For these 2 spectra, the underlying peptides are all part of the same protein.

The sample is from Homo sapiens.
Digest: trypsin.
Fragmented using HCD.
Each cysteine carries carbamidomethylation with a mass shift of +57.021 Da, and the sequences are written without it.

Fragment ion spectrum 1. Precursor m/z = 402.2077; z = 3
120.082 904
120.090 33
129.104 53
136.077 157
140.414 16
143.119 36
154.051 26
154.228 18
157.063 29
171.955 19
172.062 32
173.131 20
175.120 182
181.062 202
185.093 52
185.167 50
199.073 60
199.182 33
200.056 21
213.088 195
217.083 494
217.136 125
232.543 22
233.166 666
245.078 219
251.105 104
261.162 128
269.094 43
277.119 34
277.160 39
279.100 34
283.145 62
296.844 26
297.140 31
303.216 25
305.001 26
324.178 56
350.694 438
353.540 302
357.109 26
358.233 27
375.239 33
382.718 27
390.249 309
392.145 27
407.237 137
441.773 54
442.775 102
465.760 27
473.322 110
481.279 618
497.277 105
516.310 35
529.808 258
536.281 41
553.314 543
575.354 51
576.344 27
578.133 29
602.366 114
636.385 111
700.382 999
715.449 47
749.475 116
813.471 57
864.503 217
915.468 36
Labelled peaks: 175.120 (y1), 303.216 (y2), 390.249 (y3), 553.314 (y4), 277.160 (y4²⁺), 700.382 (y5), 350.694 (y5²⁺), 813.471 (y6), 407.237 (y6²⁺), 245.078 (b2), 392.145 (b3), 536.281 (y4-NH3), 217.083 (a2), 233.166 (internal-FI-CO), 251.105 (internal-YS), 261.162 (internal-FI), 277.119 (internal-EF), 120.082 (immonium F), 136.077 (immonium Y)
Peptide matches:
- DEFIFYSKR | 0.99

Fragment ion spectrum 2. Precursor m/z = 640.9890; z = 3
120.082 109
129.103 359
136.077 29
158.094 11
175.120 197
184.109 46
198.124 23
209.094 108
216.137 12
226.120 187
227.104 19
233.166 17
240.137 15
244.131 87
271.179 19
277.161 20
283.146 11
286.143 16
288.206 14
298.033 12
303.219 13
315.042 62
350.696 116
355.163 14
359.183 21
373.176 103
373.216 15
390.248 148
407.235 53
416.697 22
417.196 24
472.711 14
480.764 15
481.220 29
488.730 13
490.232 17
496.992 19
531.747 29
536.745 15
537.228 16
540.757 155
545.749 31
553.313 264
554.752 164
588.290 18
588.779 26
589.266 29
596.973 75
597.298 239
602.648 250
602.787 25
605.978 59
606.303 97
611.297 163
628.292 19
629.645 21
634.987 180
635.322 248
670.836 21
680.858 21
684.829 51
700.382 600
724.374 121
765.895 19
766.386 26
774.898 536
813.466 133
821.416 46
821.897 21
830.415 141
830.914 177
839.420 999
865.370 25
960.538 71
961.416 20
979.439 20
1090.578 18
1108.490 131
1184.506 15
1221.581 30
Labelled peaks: 175.120 (y1), 303.219 (y2), 390.248 (y3), 553.313 (y4), 277.161 (y4²⁺), 700.382 (y5), 350.696 (y5²⁺), 813.466 (y6), 407.235 (y6²⁺), 960.538 (y7), 680.858 (y10²⁺), 724.374 (y11²⁺), 774.898 (y12²⁺), 839.420 (y13²⁺), 602.648 (y14³⁺), 244.131 (b2), 373.176 (b3), 359.183 (b6²⁺), 416.697 (b7²⁺), 481.220 (b8²⁺), 1108.490 (b9), 554.752 (b9²⁺), 1221.581 (b10), 611.297 (b10²⁺), 684.829 (b11²⁺), 158.094 (y1-NH3), 765.895 (y12-H2O²⁺), 766.386 (y12-NH3²⁺), 830.415 (y13-H2O²⁺), 830.914 (y13-NH3²⁺), 226.120 (b2-H2O), 227.104 (b2-NH3), 355.163 (b3-H2O), 545.749 (b9-H2O²⁺), 602.787 (b10-NH3²⁺), 216.137 (a2), 634.987 (precursor-H2O³⁺), 635.322 (precursor-NH3³⁺), 120.082 (immonium F), 136.077 (immonium Y)
Peptide matches:
- DKETSRDEFIFYSKR | 0.99

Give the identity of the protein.
Uridine-cytidine kinase-like 1 (UCKL1, Q9NWZ5).

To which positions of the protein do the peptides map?
DKETSRDEFIFYSKR (342-356), DEFIFYSKR (348-356).

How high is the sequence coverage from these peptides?
3% of the sequence (15 out of 548 residues).